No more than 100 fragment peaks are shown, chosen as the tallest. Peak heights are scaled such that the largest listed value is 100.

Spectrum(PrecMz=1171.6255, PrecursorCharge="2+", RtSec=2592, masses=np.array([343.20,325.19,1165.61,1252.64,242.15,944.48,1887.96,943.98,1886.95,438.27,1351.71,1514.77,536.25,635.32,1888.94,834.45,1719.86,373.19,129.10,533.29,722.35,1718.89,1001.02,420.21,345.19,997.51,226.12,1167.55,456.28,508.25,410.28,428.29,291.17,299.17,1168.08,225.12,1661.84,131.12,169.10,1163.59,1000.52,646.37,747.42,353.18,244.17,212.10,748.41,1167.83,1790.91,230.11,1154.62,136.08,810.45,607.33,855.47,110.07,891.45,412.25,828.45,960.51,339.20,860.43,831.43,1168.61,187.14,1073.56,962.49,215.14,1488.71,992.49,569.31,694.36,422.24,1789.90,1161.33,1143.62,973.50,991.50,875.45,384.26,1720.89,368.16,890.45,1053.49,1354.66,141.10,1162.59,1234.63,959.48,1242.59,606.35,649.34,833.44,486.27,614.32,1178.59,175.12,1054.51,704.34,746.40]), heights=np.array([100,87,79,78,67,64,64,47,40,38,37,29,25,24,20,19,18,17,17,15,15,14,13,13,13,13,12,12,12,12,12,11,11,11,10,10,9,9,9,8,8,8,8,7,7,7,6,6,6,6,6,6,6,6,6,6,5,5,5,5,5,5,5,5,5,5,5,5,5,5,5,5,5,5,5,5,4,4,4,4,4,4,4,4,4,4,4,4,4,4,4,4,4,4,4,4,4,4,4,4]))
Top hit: LQTLPAGFYVSPAYSTLLEGSK
Posterior probability: 90%
PTMs: none
Chemical formula: C109H168N24O33
Bonds covered: 16 of 21
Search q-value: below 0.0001
Source protein: Prepilin-type N-terminal cleavage/methylation domain-containing protein (Amuc_1523, B2ULF7)
Organism: Akkermansia muciniphila
Interpreted peaks: y3 +GSK = 291.17; y4 +E = 420.21; y5 +L = 533.29; y6 +L = 646.37; y7 +T = 747.42; y8 +S = 834.45; y9 +Y = 997.51; y11 +PA = 1165.61; y12 +S = 1252.64; y13 +V = 1351.71; y14 +Y = 1514.77; y15 +F = 1661.84; y15++ = 831.43; y17 +AG = 1789.90; y18 +P = 1886.95; y18++ = 943.98; y19++ +L = 1000.52; b2 +LQ = 242.15; b3 +T = 343.20; b4 +L = 456.28; y1-H2O = 129.10; y12-H2O = 1234.63; b2-NH3 = 225.12; b3-H2O = 325.19; b4-H2O = 438.27; b6-H2O = 606.35; b8-H2O = 810.45; b9-H2O = 973.50; b10-NH3 = 1073.56; a4 = 428.29; internal PA-CO = 141.10; internal PA = 169.10; internal TL-CO = 187.14; internal QT-H2O = 212.10; internal TL = 215.14; internal PAG = 226.12; internal QT = 230.11; internal LPAG = 339.20; internal GFY = 368.16; internal PAGF = 373.19; internal PAGFY = 536.25; internal PAGFYV = 635.32; imm(Y) = 136.08; y18++ iso1 = 944.48; y19++ iso1 = 1001.02; y17 iso1 = 1790.91; y18 iso1 = 1887.96

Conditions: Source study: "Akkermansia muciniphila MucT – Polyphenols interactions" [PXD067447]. The sample comes from Akkermansia muciniphila ATCC BAA-835. Conditions of this sample: strain: MucT (ATCC BAA-835); material: cells; medium: basal medium; treatment: vehicle control; time: 21 h. The digest was prepared with trypsin. The instrument was Orbitrap Exploris 480, and the fragmentation method was HCD.